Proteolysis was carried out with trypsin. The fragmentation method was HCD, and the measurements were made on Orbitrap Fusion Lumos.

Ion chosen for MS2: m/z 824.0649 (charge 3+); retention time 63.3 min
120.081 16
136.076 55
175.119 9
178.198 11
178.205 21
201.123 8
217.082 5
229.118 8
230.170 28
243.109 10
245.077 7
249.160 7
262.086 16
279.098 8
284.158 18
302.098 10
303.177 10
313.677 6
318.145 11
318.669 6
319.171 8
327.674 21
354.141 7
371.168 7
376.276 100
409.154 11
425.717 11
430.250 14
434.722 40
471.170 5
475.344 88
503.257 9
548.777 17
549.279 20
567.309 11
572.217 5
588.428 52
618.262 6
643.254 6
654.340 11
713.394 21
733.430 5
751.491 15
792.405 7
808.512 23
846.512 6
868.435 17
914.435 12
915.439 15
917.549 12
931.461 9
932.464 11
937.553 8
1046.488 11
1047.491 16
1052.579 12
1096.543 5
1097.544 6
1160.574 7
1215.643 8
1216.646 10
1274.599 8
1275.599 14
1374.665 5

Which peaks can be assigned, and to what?
376.276  y1 +K(+229.16)
475.344  y2 +V
588.428  y3 +L
751.491  y4 +Y
808.512  y5 +G
937.553  y6 +E
1052.579  y7 +D
1215.643  y8 +Y
262.086  b2 +TC(+57.02)
409.154  b3 +F
572.217  b4 +Y
643.254  b5 +A
1096.543  y17-NH3²⁺
217.082  DE-CO internal
243.109  QGG internal
245.077  DE internal
279.098  YD internal
302.098  DEG internal
371.168  QGGQ internal
471.170  C(+57.02)FY internal
120.081  immonium F
136.076  immonium Y
230.170  tag ion
1216.646  y8 isotope

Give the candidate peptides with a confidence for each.
1. TC(+57.02)FYAEQGGQIYDEGYLVK(+229.16), 99%

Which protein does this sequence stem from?
Alanine--tRNA ligase, cytoplasmic (Aars1, Q8BGQ7), residues 532 to 550.

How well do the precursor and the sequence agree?
The error is +0.1 ppm, given a calculated m/z of 824.0648.